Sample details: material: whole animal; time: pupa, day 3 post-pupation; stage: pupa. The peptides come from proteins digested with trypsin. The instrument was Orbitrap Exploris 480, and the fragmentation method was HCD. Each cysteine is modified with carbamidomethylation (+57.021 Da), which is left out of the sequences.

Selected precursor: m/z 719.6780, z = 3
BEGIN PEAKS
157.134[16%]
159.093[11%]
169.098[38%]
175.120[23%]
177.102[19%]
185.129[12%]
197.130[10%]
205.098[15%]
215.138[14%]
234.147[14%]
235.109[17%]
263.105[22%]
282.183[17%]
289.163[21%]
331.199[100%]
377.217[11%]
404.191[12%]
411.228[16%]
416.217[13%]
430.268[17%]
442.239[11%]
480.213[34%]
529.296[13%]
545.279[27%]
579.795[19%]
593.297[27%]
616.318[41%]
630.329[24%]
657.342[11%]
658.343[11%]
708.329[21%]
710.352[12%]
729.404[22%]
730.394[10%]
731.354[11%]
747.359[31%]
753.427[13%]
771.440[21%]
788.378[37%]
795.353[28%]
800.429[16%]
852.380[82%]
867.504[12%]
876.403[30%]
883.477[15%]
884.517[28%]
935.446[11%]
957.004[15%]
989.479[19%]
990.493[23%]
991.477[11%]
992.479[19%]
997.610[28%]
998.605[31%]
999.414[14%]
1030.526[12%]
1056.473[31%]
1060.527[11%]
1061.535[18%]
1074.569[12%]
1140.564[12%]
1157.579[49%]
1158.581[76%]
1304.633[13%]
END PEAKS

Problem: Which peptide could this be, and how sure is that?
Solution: LAGPAGYVATEAGFGSDIGM[Oxidation]EK (0.99)

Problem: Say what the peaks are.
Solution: 157.134 a2, 185.129 b2, 416.217 y4-CH4SO, 480.213 y4, 529.296 y5-CH4SO, 593.297 y5, 630.329 b7, 708.329 y6, 729.404 b8, 788.378 y8-CH4SO, 795.353 y7, 800.429 b9, 852.380 y8, 883.477 b10-H2O, 935.446 y9-CH4SO, 1030.526 b11, 1056.473 y10, 1140.564 b13-H2O, 1158.581 b13
Probable second peptide in the scan: KISNVQTIIPALEMANQQR (3+, m/z 718.73): 175.120 y1, 545.279 y4, 616.318 y5, 747.359 y6, 771.440 b7, 876.403 y7, 884.517 b8, 997.610 b9, 1060.527 y9, 1157.579 y10